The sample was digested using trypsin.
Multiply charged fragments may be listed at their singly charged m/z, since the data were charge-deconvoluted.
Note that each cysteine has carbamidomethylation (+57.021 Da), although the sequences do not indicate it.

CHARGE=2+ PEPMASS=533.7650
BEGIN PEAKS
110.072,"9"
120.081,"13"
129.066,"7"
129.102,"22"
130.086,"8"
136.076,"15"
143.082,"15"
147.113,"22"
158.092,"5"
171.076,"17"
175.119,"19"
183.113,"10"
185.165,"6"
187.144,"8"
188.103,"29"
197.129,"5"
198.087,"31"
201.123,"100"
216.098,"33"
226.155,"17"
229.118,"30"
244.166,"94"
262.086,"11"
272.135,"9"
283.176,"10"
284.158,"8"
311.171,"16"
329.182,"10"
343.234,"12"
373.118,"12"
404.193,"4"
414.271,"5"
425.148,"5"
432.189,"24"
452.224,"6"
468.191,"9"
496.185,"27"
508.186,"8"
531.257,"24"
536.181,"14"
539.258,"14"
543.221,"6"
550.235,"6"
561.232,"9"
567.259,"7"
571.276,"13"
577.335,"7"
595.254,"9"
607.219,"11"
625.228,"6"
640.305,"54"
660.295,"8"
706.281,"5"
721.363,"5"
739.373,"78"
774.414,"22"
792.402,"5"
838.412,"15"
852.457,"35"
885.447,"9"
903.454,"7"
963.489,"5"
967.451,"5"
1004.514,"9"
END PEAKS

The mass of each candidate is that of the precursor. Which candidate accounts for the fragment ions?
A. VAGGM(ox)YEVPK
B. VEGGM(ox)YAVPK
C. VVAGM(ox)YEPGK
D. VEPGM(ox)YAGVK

Best fit: B
Matched b and y ion counts: 6 for A, 8 for B, 2 for C and 4 for D.

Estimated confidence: 0.99
Peak identities: 129.102 (y1-18), 130.086 (y1-17), 136.076 (immonium Y), 147.113 (y1), 201.123 (a2), 226.155 (y2-18), 229.118 (b2), 244.166 (y2), 262.086 (int. GGM(ox)), 343.234 (y3), 414.271 (y4), 425.148 (int. GGM(ox)Y), 577.335 (y5), 660.295 (b7-64), 706.281 (b7-18), 774.414 (y8-64), 838.412 (y8), 903.454 (y9-64), 967.451 (y9)